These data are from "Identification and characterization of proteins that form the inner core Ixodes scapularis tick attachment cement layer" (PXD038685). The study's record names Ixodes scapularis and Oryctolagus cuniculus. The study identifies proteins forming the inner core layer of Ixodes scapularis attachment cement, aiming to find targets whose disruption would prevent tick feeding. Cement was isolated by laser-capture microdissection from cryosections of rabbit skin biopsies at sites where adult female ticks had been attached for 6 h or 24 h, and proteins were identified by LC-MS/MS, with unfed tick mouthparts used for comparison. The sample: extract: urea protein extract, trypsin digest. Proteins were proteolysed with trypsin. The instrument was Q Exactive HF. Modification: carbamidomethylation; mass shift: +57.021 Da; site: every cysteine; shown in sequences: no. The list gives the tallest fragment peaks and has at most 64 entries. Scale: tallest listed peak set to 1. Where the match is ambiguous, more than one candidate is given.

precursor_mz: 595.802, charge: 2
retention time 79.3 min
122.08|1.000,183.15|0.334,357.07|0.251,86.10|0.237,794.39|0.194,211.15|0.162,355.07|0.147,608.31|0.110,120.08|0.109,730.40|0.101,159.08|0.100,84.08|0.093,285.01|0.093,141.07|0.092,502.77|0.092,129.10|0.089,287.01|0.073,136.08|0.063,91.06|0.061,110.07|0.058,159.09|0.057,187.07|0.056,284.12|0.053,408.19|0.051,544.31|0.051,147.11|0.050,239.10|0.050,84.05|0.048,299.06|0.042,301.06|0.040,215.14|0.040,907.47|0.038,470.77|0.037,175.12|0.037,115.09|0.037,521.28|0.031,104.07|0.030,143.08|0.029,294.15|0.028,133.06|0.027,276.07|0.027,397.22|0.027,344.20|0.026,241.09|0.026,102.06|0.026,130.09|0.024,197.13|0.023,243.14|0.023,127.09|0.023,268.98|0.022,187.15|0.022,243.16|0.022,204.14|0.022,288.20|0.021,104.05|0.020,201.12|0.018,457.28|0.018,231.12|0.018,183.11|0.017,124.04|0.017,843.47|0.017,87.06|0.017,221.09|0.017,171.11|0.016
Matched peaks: 147.11 y1 +K; 294.15 y2 +M[Oxidation]; 408.19 y3 +N; 521.28 y4 +I; 608.31 y5 +S; 794.39 y6 +W; 907.47 y7 +L; 502.77 y8^2+ +P; 187.07 b2 +GE; 284.12 b3 +P; 129.10 y1-H2O; 130.09 y1-NH3; 344.20 y3-CH4SO; 457.28 y4-CH4SO; 544.31 y5-CH4SO; 730.40 y6-CH4SO; 843.47 y7-CH4SO; 470.77 y8-CH4SO^2+; 159.08 a2; 397.22 int. PLW; 84.05 Imm-E-H2O; 84.08 Imm-K-NH3; 86.10 Imm-L/I; 87.06 Imm-N; 102.06 Imm-E; 104.05 Imm-M; 159.09 Imm-W
Proposed peptide: GEPLWSINM[Oxidation]K
Conf.: near certain, 99%
Elemental formula: C53H83N13O16S
Matched intensity: 35%
Source protein: Putative vitellogenin-1 (A0A4D5RGV6)
Location: 123-132
Stretches of unproven order: G1-E2